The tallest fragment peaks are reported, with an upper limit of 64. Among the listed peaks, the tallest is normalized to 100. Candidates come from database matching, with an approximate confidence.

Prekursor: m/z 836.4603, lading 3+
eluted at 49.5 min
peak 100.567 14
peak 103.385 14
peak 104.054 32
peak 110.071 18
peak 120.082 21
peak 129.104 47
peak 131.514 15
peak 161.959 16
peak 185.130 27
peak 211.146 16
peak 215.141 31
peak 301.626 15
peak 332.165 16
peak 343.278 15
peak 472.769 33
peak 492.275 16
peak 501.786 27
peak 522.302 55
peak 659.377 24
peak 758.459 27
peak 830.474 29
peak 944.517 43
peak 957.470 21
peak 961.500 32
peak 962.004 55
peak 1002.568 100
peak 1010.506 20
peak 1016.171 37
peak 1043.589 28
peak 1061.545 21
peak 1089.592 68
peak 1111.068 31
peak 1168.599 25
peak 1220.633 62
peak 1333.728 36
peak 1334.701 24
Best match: LTSKPFGVNVMLMSPFVEEIIR
Assignment confidence: fairly high
Next best: none in contention
Mods: none
Elemental formula: C115H187N27O31S2
Matched intensity: 54%
Cleavages seen: 9 of 21
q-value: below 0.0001
Source protein: Probable nitronate monooxygenase (DEACI_0862, A0A8S0W9N1)
Residues: 70-91
Protein's organism: Acididesulfobacillus acetoxydans
Neutral mass: 2506.359 Da
Order not fixed by the main ion series: L1-T2, S3-V8, P15-V17, E18-R22
Fragment annotation:
659.377: y5
1002.568: y8
501.786: y8(2+)
1089.592: y9
1220.633: y10
1333.728: y11
215.141: b2
830.474: b8
944.517: b9
472.769: b9(2+)
1043.589: b10
522.302: b10(2+)
332.165: internal LMS
104.054: imm. M
120.082: imm. F

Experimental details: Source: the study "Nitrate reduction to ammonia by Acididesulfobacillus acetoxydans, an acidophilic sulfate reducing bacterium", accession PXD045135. Biological source: Acididesulfobacillus acetoxydans. The proteins were cleaved with trypsin. MS/MS on Orbitrap Exploris 480, fragmentation by HCD.